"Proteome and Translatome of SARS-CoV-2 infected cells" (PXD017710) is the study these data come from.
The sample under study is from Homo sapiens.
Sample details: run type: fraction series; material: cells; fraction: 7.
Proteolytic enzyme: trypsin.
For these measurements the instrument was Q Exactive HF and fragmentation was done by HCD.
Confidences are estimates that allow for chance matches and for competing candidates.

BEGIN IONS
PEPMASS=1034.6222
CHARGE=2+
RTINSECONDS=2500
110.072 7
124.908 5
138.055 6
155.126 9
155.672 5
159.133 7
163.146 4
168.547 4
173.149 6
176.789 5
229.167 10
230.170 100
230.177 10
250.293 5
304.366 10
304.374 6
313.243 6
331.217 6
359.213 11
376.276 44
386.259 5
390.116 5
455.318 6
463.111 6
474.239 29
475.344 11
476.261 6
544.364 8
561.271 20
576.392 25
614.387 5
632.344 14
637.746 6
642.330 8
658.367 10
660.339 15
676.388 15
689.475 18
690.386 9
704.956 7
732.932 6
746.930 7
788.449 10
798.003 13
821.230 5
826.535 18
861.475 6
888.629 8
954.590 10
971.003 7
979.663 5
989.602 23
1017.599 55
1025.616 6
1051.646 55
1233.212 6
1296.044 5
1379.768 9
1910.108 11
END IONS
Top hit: (+229.16)-EDSVK(+229.16)PGAHLTVK(+229.16) (prob. 0.99)
Chemical formula: C84[13C]12H161N20[15N]3O26; Theoretical neutral mass: 2067.2297 Da; Precursor error: +0.1 ppm; Backbone bonds with an ion: 11 of 12; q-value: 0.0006; Protein match: Heterogeneous nuclear ribonucleoprotein A3 (HNRNPA3, P51991); Protein positions: 114-126; Taxon: Homo sapiens; Neutral mass: 2067.230 Da
Assignments: 376.276 = y1, 475.344 = y2, 576.392 = y3, 689.475 = y4, 826.535 = y5, 954.590 = y7, 1051.646 = y8, 704.956 = y9^2+, 798.003 = y11^2+, 359.213 = b1, 474.239 = b2, 561.271 = b3, 660.339 = b4, 1017.599 = b5, 1379.768 = b9, 690.386 = b9^2+, 746.930 = b10^2+, 642.330 = b4-H2O, 788.449 = b11-H2O^2+, 331.217 = a1, 632.344 = a4, 989.602 = a5, 1025.616 = prec-H2O^2+, 455.318 = internal K(+229.16)P, 476.261 = internal PGAHL, 544.364 = internal SVK(+229.16), 110.072 = imm(H), 230.170 = cleaved tag